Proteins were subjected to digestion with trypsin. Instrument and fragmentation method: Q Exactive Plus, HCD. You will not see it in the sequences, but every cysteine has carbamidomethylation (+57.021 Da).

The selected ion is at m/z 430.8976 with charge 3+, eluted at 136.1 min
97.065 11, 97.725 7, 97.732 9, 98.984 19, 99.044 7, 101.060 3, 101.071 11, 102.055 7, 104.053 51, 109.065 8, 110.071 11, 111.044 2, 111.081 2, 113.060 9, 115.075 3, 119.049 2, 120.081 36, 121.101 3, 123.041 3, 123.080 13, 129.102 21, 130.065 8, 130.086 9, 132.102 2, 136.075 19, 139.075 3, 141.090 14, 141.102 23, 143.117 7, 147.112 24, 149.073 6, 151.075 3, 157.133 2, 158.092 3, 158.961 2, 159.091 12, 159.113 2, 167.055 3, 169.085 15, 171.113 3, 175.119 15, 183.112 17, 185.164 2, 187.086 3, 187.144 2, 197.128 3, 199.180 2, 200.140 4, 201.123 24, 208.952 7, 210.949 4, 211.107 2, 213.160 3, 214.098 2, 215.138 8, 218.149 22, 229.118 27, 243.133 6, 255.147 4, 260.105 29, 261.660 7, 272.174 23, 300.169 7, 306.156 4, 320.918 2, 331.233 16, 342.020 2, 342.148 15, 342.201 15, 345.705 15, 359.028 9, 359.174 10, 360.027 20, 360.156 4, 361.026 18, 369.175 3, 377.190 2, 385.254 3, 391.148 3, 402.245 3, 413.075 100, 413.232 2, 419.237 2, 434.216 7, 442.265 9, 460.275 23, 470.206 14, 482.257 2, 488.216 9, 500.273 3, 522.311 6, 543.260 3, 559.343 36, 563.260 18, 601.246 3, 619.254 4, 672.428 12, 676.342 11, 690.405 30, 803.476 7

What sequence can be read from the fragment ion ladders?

Precursor at m/z 430.8976 and 3+, hence neutral mass 1289.671 Da.

y ladder as read from the C-terminus, with water plus a proton (19.018) as the base:
y1 147.112: +128.094 = K
y2 218.149: +71.037 = A
y3 331.233: +113.084 = L/I
y4 460.275: +129.042 = E
y5 559.343: +99.068 = V
y6 672.428: +113.085 = L/I
How far from the last y ion to MH+? 618.25 = an unresolved gap

b ions read from the N-terminal end; the starting point is a proton (1.007):
b2 229.118: +228.111 = a gap that may be D + L/I, or E + V, or M + P (this step gives no order)
b3 360.156: +131.038 = M
b4 488.216: +128.060 = Q
b5 619.254: +131.038 = M

What the steps support is [gap 228.111]MQMLVELAK; they leave the rest open. L = Leu or Ile.

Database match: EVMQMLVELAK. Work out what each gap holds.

- EV: calculated 228.111, observed 228.111
Total: 1289.672 Da calculated, 1289.671 Da from the precursor.

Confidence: very high, 99%
Ion assignments:
- 147.112: y1
- 218.149: y2
- 331.233: y3
- 460.275: y4
- 559.343: y5
- 672.428: y6
- 229.118: b2
- 360.156: b3
- 488.216: b4
- 619.254: b5
- 129.102: y1-18
- 130.086: y1-17
- 200.140: y2-18
- 442.265: y4-18
- 211.107: b2-18
- 342.148: b3-18
- 470.206: b4-18
- 601.246: b5-18
- 102.055: a1
- 201.123: a2
- 342.201: internal LVE
- 359.174: internal VMQ
- 391.148: internal MQM
- 101.071: imm(Q)
- 104.053: imm(M)